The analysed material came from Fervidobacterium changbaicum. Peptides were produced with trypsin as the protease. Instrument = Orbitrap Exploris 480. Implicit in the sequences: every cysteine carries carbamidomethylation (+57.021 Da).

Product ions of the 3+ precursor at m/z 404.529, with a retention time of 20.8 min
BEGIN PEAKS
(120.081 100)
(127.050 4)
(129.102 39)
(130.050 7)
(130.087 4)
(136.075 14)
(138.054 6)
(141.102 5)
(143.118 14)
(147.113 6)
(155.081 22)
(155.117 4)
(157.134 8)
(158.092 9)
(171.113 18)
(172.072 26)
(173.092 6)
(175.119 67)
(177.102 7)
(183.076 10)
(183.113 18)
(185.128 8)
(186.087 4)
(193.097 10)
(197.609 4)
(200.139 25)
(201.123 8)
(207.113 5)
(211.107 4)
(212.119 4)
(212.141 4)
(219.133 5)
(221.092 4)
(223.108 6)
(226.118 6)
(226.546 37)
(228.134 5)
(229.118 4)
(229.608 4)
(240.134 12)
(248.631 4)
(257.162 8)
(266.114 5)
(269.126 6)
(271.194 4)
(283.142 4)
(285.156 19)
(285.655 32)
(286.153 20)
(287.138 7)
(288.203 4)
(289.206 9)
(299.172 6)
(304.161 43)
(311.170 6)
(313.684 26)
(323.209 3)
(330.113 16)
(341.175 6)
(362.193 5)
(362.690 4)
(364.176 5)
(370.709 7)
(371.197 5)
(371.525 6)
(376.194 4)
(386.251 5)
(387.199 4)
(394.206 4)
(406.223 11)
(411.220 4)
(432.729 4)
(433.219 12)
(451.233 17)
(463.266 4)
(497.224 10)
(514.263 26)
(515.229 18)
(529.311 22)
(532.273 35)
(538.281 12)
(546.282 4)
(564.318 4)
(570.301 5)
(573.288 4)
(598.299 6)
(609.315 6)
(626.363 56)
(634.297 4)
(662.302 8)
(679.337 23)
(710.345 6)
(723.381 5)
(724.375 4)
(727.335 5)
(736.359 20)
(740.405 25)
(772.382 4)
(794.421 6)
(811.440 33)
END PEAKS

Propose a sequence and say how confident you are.
EAM[Oxidation]KGFEVER
Confidence: very high, 99%
Also possible: none found

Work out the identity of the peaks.
175.119: y1, 304.161: y2, 532.273: y4, 679.337: y5, 736.359: y6, 432.729: y7 2+, 158.092: y1-NH3, 286.153: y2-H2O, 287.138: y2-NH3, 514.263: y4-H2O, 183.076: b2-H2O, 330.113: b3-H2O, 229.608: b4-H2O 2+, 515.229: b5-H2O, 662.302: b6-H2O, 173.092: a2, 120.081: imm F
Probable second peptide in the scan: LGNIANPPKER/3 at m/z 403.56, with 171.113: b2, 285.156: b3, 529.311: y4, 626.363: y5, 740.405: y6, 811.440: y7